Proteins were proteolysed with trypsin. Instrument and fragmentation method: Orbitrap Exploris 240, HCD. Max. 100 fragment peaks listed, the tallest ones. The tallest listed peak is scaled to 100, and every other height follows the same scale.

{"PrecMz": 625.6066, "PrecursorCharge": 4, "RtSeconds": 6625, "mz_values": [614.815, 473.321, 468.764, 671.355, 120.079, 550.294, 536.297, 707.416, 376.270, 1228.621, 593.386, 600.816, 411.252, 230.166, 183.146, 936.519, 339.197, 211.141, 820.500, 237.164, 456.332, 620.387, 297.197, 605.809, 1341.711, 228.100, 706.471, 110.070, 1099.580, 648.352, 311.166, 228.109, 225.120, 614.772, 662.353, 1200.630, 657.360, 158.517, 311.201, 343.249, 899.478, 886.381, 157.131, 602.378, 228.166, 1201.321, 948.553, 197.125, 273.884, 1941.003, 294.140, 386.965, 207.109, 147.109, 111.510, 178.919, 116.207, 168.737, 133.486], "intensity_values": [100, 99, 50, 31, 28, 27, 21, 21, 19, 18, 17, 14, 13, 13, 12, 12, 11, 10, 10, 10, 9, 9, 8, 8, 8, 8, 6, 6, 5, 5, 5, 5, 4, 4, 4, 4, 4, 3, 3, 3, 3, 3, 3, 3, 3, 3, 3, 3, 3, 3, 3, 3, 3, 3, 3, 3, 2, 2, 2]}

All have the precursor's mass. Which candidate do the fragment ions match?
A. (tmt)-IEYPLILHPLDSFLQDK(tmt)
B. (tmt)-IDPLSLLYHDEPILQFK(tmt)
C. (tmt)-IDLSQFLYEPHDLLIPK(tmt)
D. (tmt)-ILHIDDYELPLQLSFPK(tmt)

(tmt)-ILHIDDYELPLQLSFPK(tmt), candidate D. Compare the matched b and y ions: 2 for A, 2 for B, 4 for C and 20 for D.

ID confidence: secure, 99%
Explained peaks:
imm H 110.070
imm F 120.079
internal-LP-CO 183.146
internal-LP 211.141
cleaved tag 230.166
y2^2 237.164
b3^2 297.197
internal-PLQ 339.197
b1 343.249
y1 376.270
b5^2 411.252
b2 456.332
b6^2 468.764
y2 473.321
b7^2 550.294
b3 593.386
y3-H2O 602.378
b8-H2O^2 605.809
b8^2 614.815
y3 620.387
b9-H2O^2 662.353
b9^2 671.355
b4 706.471
y4 707.416
y5 820.500
b6 936.519
y6 948.553
b7 1099.580
a8 1200.630
b8 1228.621
b9 1341.711